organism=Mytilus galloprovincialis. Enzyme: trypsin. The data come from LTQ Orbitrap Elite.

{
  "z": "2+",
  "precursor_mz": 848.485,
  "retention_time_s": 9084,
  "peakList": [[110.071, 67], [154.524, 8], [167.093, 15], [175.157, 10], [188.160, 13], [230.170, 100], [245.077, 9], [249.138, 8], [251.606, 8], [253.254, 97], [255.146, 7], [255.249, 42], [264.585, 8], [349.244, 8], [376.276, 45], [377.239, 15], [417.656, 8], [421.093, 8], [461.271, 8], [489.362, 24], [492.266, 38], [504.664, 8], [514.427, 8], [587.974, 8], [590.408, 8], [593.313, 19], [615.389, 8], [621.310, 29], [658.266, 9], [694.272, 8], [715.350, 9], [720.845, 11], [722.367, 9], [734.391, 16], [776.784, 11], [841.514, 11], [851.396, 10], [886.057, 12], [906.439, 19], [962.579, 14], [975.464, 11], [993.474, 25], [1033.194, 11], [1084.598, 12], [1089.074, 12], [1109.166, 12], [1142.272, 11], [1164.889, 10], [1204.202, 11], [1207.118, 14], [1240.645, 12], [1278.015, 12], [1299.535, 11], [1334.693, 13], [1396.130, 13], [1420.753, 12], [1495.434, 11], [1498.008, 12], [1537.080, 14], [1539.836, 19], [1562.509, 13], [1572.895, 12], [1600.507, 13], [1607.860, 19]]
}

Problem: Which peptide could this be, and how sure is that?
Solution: (+229.16)-FDELDGSLTLK(+229.16)
Confidence: high, 99%

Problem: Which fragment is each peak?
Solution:
230.170 → cleaved tag
349.244 → a1
376.276 → y1
377.239 → b1
489.362 → y2
492.266 → b2
590.408 → y3
593.313 → a3
621.310 → b3
734.391 → b4
906.439 → b6
962.579 → y7
975.464 → b7-18
993.474 → b7

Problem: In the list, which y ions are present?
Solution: y1, y2, y3 and y7.

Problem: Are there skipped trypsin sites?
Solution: Zero missed sites.